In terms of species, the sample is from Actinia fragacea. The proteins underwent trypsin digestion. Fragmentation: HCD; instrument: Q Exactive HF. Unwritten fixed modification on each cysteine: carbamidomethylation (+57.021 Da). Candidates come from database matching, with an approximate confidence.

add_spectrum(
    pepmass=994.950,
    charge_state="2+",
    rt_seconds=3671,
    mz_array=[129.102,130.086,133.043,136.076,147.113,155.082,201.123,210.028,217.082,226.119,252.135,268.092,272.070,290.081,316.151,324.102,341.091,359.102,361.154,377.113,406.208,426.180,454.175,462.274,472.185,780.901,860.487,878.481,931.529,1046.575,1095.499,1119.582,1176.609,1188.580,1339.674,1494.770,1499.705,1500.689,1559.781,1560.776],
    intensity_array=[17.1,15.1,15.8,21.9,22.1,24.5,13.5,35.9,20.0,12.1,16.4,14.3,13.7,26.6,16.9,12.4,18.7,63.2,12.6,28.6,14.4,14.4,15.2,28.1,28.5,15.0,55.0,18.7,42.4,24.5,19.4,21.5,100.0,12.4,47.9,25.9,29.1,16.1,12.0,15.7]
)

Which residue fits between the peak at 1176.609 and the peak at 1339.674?
The gap equals 163.065 and corresponds to tyrosine (Y), which has a residue mass of 163.063.

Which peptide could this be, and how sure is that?
ECSLCYGGMAPTTVMALK (confidence 99%)

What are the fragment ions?
mz,ion
147.11,y1 +K
462.27,y4 +MAL
860.49,y8
931.53,y9 +A
1119.58,y11 +GM
1176.61,y12 +G
1339.67,y13 +Y
1499.71,y14 +C
290.08,b2 +EC
377.11,b3 +S
129.10,y1-18
130.09,y1-17
272.07,b2-18
359.10,b3-18
472.19,b4-18
201.12,int(SL)
324.10,int(CY)
361.15,int(CSL)
133.04,Imm-C(cam)
136.08,Imm-Y

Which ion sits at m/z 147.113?
What appears at m/z 147.113 is y1, namely the last residue (K), charge 1+.

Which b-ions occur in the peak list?
b2 and b3.

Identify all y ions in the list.
y1, y4, y8, y9, y11, y12, y13 and y14.

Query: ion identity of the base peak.
That's y12 at m/z 1176.609, in other words the last 12 residues (GGMAPTTVMALK), charge 1+.